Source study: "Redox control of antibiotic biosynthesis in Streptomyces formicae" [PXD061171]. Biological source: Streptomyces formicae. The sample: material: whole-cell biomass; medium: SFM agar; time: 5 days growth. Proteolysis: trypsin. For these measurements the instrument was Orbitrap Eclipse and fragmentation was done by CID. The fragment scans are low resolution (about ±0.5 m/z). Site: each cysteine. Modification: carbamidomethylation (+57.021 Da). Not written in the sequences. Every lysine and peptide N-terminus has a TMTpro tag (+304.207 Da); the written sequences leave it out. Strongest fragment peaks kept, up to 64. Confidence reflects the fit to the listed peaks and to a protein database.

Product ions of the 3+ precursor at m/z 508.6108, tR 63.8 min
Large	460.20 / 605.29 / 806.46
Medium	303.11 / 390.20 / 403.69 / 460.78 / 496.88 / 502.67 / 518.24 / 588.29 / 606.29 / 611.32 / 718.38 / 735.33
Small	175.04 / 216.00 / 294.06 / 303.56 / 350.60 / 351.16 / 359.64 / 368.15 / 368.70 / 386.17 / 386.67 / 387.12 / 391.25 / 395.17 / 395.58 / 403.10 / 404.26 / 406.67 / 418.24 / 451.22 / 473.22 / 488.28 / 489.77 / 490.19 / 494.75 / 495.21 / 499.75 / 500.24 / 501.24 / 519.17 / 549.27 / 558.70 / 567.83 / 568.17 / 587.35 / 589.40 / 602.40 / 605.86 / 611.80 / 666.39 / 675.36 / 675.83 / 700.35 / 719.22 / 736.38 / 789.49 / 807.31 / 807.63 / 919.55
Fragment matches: y1 (175.04) | y2 or y5++ (303.11) | y6++ (359.64) | y3 (390.20) | y3 13C (391.25) | b5++ (403.69) | b1 (418.24) | b6++ or y8++ (460.20) | y9++ (488.28) | b7-H2O++ (494.75) | y4-H2O (500.24) | y4-NH3 (501.24) | prec-H2O+++ (502.67) | y4 (518.24) | y4 13C (519.17) | b2 (549.27) | b8++ (567.83) | b3-H2O or y5-NH3 (588.29) | y5 (605.29) | b9++ (611.32) | b10++ (675.36) | y6 (718.38) | y6 13C (719.22) | b4 (735.33) | b4 13C (736.38) | y7 (789.49) | b5 (806.46) | b5 13C (807.31) | b6 (919.55)
What it could be:
- LMGEALSQSQR, 99%
Molecular formula: C57[13C]7H111N17[15N]2O21S
Mass error: +0.5 ppm
Cleavages seen: 9 of 10
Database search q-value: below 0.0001
Source protein: Ferritin-like domain-containing protein (KY5_5275, A0A291QFQ9)
Position in protein: 218-228